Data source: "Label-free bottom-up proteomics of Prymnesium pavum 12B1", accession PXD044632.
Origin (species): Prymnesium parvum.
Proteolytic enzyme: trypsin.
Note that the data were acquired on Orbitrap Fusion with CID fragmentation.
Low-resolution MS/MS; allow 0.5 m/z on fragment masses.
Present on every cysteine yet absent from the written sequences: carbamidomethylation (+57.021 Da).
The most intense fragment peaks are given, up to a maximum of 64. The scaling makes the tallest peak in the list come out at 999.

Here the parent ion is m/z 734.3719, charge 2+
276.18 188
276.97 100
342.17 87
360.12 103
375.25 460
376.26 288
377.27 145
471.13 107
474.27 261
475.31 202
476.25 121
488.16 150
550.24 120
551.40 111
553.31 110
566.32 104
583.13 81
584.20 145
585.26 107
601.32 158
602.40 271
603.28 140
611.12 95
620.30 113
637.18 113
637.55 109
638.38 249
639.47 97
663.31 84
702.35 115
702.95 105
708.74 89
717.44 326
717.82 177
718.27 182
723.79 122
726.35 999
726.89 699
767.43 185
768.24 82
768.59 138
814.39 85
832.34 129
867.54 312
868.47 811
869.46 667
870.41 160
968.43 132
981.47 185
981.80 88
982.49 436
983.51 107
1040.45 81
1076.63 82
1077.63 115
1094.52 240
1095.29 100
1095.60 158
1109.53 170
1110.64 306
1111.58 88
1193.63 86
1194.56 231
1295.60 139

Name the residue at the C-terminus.
Arginine, i.e. R.

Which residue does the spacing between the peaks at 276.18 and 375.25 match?
Here the gap is 99.07, a match for valine (V) with its residue mass of 99.07.

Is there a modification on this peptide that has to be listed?
None.

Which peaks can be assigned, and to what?
y2+: 276.18
y3+: 375.25
y4+: 474.27
y7+: 867.54
b4+: 360.12
b5+: 488.16
b6+: 601.32
b7+: 702.35
b4-H2O+: 342.17
b5-NH3+: 471.13
b6-NH3+: 584.20
b8-NH3+: 814.39
precursor-NH3++: 726.35

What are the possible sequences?
SGSQQLTEYVVTR
P(correct): 99%